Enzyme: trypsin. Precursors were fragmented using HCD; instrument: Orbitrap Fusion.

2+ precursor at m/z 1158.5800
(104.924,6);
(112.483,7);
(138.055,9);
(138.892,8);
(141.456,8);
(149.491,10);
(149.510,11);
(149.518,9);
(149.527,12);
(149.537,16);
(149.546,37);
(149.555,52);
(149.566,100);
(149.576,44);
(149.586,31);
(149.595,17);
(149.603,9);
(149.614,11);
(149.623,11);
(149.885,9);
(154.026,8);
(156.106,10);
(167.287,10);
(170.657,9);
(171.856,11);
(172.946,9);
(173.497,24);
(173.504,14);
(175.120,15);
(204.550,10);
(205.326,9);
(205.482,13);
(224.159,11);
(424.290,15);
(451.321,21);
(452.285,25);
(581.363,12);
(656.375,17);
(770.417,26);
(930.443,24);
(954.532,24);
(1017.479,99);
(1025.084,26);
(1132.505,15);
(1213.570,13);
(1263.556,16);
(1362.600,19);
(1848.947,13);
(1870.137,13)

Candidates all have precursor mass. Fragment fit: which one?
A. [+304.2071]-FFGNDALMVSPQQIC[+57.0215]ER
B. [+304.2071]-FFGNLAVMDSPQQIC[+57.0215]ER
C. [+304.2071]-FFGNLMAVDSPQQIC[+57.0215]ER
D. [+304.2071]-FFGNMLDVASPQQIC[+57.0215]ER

The answer is [+304.2071]-FFGNLAVMDSPQQIC[+57.0215]ER, option B. Count of matched b and y ions: 6 for A, 10 for B, 7 for C and 6 for D.

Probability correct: 99%
Peak identities:
175.120: y1
424.290: a1
452.285: b1
656.375: b3
770.417: b4
930.443: y7
954.532: b6
1017.479: y8
1132.505: y9
1263.556: y10
1362.600: y11